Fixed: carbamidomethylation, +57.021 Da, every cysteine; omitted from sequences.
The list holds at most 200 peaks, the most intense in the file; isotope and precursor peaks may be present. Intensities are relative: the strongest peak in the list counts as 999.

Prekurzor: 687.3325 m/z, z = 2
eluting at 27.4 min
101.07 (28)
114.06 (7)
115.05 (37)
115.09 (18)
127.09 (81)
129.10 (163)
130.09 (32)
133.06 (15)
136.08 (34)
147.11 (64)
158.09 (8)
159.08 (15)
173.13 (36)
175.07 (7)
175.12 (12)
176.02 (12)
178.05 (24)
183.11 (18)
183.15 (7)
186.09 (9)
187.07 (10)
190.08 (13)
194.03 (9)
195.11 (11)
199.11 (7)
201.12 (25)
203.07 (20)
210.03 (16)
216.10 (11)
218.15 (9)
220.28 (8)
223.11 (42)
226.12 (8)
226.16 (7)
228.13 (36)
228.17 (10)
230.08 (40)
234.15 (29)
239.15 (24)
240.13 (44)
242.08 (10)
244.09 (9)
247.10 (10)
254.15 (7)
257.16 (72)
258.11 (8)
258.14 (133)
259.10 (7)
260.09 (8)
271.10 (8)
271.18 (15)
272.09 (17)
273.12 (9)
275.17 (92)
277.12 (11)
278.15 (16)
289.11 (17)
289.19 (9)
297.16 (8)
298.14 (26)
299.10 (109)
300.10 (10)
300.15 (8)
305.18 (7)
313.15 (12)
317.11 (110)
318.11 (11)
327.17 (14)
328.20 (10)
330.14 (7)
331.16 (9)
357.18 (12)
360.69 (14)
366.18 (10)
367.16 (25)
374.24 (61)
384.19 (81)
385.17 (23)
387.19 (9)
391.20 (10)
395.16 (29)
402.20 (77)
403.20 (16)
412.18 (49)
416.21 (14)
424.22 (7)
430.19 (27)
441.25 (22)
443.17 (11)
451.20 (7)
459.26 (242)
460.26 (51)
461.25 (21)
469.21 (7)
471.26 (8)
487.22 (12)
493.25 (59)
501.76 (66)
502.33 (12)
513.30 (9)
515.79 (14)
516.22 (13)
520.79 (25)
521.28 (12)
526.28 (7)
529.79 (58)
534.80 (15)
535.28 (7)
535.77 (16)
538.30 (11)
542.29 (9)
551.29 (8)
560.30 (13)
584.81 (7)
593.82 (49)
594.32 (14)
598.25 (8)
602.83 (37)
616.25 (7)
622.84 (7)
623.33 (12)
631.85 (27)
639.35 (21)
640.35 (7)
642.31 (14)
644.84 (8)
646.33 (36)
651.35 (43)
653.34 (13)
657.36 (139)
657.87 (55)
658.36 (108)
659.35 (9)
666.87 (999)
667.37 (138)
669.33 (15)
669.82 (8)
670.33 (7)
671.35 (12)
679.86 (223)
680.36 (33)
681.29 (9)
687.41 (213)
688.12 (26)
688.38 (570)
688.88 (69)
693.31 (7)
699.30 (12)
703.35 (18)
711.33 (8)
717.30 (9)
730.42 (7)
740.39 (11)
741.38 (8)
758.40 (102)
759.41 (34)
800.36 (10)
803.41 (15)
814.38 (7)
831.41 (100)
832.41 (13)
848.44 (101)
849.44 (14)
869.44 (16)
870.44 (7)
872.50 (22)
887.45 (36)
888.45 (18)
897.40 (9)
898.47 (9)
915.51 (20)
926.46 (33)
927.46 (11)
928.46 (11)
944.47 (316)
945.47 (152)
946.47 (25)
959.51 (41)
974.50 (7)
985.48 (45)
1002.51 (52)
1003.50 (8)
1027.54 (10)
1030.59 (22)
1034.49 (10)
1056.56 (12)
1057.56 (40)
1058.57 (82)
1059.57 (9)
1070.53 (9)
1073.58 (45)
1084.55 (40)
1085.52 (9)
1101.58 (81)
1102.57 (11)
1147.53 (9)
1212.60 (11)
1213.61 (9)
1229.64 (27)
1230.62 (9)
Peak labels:
115.05 → b2
129.10 → y1-H2O
130.09 → y1-NH3
147.11 → y1
216.10 → int GAS
226.12 → int PGA
230.08 → b3
234.15 → y2
240.13 → int SIG-H2O
242.08 → int GDS-H2O
258.14 → int SIG
260.09 → int GDS
289.11 → a4
299.10 → b4-H2O
300.10 → b4-H2O isotope
300.15 → int IGE
305.18 → y3
313.15 → int PGAS
317.11 → b4
318.11 → b4 isotope
327.17 → int TPGA
385.17 → int GETP
387.19 → int SIGE
402.20 → a5
403.20 → a5 isotope
412.18 → b5-H2O
424.22 → int PTPGA
430.19 → b5
459.26 → y5
460.26 → y5 isotope
469.21 → b6-H2O
542.29 → y6-H2O
560.30 → y6
598.25 → b7-H2O
639.35 → y7-H2O
640.35 → y7-H2O isotope
657.36 → y7
658.36 → y7 isotope
699.30 → b8-H2O
717.30 → b8
740.39 → y8-H2O
741.38 → y8-NH3
758.40 → y8
759.41 → y8 isotope
869.44 → y9-H2O
870.44 → y9-H2O isotope
887.45 → y9
888.45 → y9 isotope
897.40 → b10-H2O
926.46 → y10-H2O
927.46 → y10-H2O isotope
928.46 → y10-H2O 2nd isotope
944.47 → y10
945.47 → y10 isotope
946.47 → y10 2nd isotope
1057.56 → y11
Match: GGDSIGETPTPGASK (0.99)
Mods: none | Calculated mass: 1372.6470 Da | Protein's organism: Homo sapiens | Precursor neutral mass: 1372.650 Da | Order not fixed by the main ion series: P11-G12

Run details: The sample comes from Homo sapiens. Digested with trypsin. Instrument = Q Exactive HF; fragmentation = HCD.